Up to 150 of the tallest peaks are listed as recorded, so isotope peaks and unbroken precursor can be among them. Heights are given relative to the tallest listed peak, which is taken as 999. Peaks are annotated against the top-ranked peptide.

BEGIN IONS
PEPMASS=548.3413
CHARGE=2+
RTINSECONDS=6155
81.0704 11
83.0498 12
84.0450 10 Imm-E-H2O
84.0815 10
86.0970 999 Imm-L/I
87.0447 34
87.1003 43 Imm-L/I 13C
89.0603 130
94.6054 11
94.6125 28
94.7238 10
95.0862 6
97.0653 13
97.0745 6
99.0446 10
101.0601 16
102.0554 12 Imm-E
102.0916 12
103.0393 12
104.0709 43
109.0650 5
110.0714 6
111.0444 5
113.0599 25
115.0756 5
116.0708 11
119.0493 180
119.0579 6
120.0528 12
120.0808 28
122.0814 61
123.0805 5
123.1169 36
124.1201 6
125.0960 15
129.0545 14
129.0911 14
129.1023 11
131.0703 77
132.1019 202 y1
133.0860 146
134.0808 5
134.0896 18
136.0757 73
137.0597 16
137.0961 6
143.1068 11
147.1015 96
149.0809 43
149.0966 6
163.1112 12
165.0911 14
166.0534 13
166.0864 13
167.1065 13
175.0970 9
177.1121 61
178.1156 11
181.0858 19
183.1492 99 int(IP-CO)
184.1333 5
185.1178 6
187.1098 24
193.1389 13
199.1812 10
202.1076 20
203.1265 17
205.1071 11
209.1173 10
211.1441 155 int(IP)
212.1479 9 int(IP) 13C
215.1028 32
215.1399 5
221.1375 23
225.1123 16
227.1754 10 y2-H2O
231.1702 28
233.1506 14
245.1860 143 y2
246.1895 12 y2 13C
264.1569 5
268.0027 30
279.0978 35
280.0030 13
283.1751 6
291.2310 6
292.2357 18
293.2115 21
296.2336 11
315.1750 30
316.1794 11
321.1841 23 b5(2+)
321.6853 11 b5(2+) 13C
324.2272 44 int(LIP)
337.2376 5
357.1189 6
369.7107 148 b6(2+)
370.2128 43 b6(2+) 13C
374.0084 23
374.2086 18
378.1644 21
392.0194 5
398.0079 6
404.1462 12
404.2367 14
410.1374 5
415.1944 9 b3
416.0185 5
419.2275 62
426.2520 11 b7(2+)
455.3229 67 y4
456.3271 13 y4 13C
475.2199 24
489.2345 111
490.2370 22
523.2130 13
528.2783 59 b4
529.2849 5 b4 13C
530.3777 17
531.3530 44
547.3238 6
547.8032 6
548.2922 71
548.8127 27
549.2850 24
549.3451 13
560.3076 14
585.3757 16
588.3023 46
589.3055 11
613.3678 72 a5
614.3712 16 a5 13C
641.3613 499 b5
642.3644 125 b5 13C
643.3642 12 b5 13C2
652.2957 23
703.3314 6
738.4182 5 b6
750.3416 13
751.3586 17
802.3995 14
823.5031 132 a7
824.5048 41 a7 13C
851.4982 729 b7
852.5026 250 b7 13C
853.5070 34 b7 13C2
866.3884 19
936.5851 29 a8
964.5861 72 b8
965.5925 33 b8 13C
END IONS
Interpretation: REELIPLIL (95%)
Calculated monoisotopic mass: 1094.6699 Da
Bonds covered: 6 of 8

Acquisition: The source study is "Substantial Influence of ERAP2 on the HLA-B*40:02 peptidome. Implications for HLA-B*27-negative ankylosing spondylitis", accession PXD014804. Biological source: Homo sapiens. Experimental condition: strain: HMy2.C1R transfected with HLA-B*40:02; material: B lymphoblastoid cells; extract: HLA class I-bound peptides (W6/32 immunoaffinity, acid elution). These are peptides measured without any protease digest. Fragmentation: HCD; instrument: Q Exactive.